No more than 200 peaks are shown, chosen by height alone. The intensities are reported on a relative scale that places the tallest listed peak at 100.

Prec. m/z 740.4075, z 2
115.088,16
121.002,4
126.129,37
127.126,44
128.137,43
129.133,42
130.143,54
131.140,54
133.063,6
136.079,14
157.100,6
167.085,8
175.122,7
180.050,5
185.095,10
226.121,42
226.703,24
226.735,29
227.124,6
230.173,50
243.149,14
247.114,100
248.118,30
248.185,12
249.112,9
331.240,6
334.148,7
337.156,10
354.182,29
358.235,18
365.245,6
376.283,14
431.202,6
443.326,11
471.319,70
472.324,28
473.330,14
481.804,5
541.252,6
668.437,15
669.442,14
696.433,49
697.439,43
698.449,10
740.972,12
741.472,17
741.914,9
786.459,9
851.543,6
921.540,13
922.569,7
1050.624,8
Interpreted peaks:
247.11: y2
334.15: y3
431.20: y4
358.24: b2
471.32: b3
696.43: b5
921.54: b7
541.25: y5-H2O
443.33: a3
668.44: a5
157.10: internal-PS-CO
167.09: internal-PS-H2O
185.10: internal-PS
226.12: internal-PQ
354.18: internal-QPQ
230.17: intact tag
126.13: tag reporter
127.13: tag reporter
128.14: tag reporter
129.13: tag reporter
130.14: tag reporter
131.14: tag reporter
227.12: internal-PQ iso1
248.12: y2 iso1
472.32: b3 iso1
473.33: b3 iso2
697.44: b5 iso1
698.45: b5 iso2
Candidates, best first:
1) [TMT6plex]-GALPQPQQPSPM 0.99
Elemental formula: C62[13C]4H107N16[15N]O19S | Theoretical neutral mass: 1478.7754 Da | Cleavages seen: 7 of 11 | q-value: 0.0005 | Measured neutral mass: 1478.800 Da | Order not fixed by the main ion series: G1-A2, P4-Q5, P6-Q7, P11-M12

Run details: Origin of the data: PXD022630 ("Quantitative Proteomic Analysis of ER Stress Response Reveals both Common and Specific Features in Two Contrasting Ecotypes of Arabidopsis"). Taxonomy: Arabidopsis thaliana. Conditions of this sample: material: whole seedlings. Digested with trypsin. Note that the data were acquired on Q Exactive with HCD fragmentation.